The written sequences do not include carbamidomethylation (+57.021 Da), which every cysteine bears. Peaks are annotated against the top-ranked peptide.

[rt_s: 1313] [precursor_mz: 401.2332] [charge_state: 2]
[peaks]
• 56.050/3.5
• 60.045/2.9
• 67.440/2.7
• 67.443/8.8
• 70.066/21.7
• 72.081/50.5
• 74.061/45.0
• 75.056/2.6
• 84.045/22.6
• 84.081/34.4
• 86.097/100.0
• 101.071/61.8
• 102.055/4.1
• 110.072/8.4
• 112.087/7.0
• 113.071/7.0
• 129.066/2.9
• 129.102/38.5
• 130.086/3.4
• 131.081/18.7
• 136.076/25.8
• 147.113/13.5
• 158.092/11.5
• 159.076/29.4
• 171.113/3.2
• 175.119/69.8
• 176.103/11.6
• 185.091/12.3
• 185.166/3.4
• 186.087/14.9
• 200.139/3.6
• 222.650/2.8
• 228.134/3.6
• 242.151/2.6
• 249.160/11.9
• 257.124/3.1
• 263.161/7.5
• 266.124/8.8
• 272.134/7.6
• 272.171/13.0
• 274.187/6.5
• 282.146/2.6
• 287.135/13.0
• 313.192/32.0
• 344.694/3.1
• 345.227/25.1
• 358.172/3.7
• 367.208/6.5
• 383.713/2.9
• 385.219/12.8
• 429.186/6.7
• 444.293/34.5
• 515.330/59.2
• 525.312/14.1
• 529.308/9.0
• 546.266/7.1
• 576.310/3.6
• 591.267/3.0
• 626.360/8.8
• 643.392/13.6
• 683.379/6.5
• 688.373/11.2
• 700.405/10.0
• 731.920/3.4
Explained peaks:
72.081: immonium V
74.061: a1
84.045: immonium Q-NH3
101.071: immonium Q
112.087: immonium R-NH3
131.081: a2
158.092: y1-NH3
159.076: b2
171.113: int AV
175.119: y1
186.087: int GQ
222.650: y4++
242.151: int AVA
257.124: int GQA
274.187: y2
287.135: b3
345.227: y3
358.172: b4
444.293: y4
515.330: y5
626.360: y6-NH3
643.392: y6
683.379: y7-NH3
700.405: y7
Possible sequences:
1. TGQAVAVR 99%
Chemical formula: C33H60N12O11
Monoisotopic mass: 800.4505 Da
Precursor error: +1.7 ppm
Backbone bonds with an ion: 7 of 7
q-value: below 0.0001
Order taken from the database: none

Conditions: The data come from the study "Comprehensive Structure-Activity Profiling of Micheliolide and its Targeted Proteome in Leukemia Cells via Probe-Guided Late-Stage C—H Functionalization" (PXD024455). Taxonomy: Homo sapiens. Enzyme: trypsin. Measured on Q Exactive Plus (HCD).